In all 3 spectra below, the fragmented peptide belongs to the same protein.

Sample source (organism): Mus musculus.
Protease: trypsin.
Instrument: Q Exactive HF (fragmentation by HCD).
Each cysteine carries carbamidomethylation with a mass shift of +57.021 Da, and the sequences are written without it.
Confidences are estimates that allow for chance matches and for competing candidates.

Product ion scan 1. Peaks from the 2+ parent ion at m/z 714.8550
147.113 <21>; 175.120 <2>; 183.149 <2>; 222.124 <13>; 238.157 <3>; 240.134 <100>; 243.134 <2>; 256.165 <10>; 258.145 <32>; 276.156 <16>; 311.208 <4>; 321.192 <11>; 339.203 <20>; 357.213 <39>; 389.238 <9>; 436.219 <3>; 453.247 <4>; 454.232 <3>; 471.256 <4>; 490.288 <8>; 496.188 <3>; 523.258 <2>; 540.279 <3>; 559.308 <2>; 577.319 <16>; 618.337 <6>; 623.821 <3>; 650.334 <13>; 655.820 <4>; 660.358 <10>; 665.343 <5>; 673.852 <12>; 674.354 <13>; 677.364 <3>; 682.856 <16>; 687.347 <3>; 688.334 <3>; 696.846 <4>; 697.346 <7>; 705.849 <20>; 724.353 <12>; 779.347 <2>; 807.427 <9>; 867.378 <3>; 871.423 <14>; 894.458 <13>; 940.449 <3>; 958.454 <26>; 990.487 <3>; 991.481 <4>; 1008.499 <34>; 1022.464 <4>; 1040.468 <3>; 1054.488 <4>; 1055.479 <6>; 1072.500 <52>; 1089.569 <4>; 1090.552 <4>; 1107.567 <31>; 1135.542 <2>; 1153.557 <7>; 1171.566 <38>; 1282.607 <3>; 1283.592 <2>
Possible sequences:
#1 EKVNSFM[Oxidation]STLEK (secure)
Matched peaks: [(147.113, "y1"), (240.134, "b2-H2O"), (243.134, "internal LE"), (258.145, "b2"), (276.156, "y2"), (339.203, "b3-H2O"), (357.213, "b3"), (389.238, "y3"), (436.219, "y7++"), (453.247, "b4-H2O"), (454.232, "b4-NH3"), (471.256, "b4"), (490.288, "y4"), (496.188, "internal NSFM[Oxidation]"), (540.279, "b5-H2O"), (559.308, "y5-H2O"), (577.319, "y5"), (618.337, "y11-CH4SO++"), (650.334, "y11++"), (660.358, "y6-CH4SO"), (682.856, "p-CH4SO++"), (687.347, "b6-H2O"), (688.334, "b6-NH3"), (705.849, "p-H2O++"), (724.353, "y6"), (807.427, "y7-CH4SO"), (871.423, "y7"), (894.458, "y8-CH4SO"), (940.449, "y8-H2O"), (958.454, "y8"), (1008.499, "y9-CH4SO"), (1022.464, "b9-H2O"), (1040.468, "b9"), (1054.488, "y9-H2O"), (1055.479, "y9-NH3"), (1072.500, "y9"), (1107.567, "y10-CH4SO"), (1135.542, "b10-H2O"), (1153.557, "b10"), (1171.566, "y10"), (1282.607, "b11")]

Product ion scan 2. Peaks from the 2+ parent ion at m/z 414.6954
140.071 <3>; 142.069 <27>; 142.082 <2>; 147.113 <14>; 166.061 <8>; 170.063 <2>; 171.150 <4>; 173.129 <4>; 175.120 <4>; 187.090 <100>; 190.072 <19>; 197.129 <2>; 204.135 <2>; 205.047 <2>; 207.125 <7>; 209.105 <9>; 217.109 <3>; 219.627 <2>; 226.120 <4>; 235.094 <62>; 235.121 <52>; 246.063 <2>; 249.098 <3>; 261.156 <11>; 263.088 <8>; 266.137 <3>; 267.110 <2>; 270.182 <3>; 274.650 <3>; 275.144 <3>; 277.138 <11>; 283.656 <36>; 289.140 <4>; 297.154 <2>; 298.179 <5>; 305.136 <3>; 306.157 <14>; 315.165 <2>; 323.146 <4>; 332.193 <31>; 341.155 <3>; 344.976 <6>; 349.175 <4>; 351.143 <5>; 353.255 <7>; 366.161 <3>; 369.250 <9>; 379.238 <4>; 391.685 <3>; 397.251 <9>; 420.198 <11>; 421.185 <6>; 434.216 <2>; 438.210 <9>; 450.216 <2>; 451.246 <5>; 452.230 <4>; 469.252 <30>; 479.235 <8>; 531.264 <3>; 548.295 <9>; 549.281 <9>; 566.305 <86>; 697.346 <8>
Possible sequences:
#1 MMPHANK (secure)
Matched peaks: [(147.113, "y1"), (207.125, "internal PH-CO"), (209.105, "internal HA"), (235.094, "a2"), (235.121, "internal PH"), (261.156, "y2"), (263.088, "b2"), (275.144, "y5-NH3++"), (283.656, "y5++"), (306.157, "internal PHA"), (315.165, "y3-NH3"), (323.146, "internal HAN"), (332.193, "y3"), (349.175, "y6++"), (366.161, "internal MPH"), (420.198, "internal PHAN"), (452.230, "y4-NH3"), (469.252, "y4"), (549.281, "y5-NH3"), (566.305, "y5"), (697.346, "y6")]

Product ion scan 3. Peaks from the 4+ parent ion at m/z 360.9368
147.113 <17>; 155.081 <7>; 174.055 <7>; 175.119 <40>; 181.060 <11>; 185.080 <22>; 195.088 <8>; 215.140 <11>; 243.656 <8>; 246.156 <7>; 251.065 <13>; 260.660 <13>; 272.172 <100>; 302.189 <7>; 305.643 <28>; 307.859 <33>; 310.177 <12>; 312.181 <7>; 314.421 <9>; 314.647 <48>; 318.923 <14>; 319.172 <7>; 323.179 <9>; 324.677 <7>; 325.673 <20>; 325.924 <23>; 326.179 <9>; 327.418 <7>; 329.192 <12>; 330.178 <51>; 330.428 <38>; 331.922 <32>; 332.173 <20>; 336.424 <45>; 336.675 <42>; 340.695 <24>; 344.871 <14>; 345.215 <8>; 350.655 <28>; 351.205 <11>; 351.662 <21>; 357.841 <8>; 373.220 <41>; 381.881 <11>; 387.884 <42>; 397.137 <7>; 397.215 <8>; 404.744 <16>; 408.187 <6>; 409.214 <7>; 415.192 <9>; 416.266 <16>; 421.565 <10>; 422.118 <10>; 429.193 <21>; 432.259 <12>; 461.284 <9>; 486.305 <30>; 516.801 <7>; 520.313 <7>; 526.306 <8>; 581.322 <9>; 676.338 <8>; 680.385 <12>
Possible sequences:
#1 NM[Oxidation]EELKGHLTPR (secure)
Matched peaks: [(175.119, "y1"), (243.656, "y4++"), (272.172, "y2"), (307.859, "y8+++"), (312.181, "y5++"), (340.695, "y6++"), (373.220, "y3"), (404.744, "y7++"), (461.284, "y8++"), (486.305, "y4"), (516.801, "y9-H2O++"), (581.322, "y10-H2O++"), (680.385, "y6")]

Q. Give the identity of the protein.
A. Apolipoprotein A-IV (Apoa4, P06728).

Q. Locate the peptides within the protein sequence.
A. MMPHANK (113-119), NMEELKGHLTPR (193-204), EKVNSFMSTLEK (349-360).

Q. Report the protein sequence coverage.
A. 31 of 395 residues covered (8%).